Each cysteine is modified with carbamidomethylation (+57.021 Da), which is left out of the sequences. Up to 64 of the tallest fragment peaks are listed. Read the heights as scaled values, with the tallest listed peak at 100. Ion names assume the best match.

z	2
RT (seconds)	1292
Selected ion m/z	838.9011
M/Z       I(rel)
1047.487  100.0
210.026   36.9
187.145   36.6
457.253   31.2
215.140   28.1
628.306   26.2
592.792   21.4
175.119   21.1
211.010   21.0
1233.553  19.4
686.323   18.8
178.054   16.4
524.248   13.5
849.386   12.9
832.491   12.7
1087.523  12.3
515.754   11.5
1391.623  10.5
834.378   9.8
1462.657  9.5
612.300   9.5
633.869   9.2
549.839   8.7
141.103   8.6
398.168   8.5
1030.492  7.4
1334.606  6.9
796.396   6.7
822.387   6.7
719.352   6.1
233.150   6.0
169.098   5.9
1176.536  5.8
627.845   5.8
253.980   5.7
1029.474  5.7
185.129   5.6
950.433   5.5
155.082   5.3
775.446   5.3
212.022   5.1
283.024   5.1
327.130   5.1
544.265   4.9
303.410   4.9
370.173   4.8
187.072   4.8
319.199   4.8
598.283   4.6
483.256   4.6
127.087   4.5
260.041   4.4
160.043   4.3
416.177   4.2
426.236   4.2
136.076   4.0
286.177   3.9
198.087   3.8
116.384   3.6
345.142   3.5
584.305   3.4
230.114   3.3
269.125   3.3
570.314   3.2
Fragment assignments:
- y11, 1047.487
- a2, 187.145
- y5, 457.253
- b2, 215.140
- y1, 175.119
- y13, 1233.553
- y8, 686.323
- y11(2+), 524.248
- y9, 849.386
- y15, 1391.623
- y16, 1462.657
- b7-H2O, 612.300
- int PA-CO, 141.103
- b11-H2O, 1030.492
- int PA, 169.098
- y12, 1176.536
- y11-H2O, 1029.474
- int LA, 185.129
- y10, 950.433
- int GP, 155.082
- int DGGP, 327.130
- int GE, 187.072
- b6-H2O, 483.256
- int GP-CO, 127.087
- b5-H2O, 426.236
- imm. Y, 136.076
- b3, 286.177
- int GTGE, 345.142
- int AGT, 230.114
Proposed sequence: TLAGTGEPTYGGDGGPAR (99%)
Precursor mass error: +4.5 ppm

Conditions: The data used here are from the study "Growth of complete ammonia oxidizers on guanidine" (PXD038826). Source species: Candidatus Nitrospira inopinata. Peptides were produced with trypsin as the protease. Fragmentation was carried out by HCD, with Q Exactive HF as the instrument.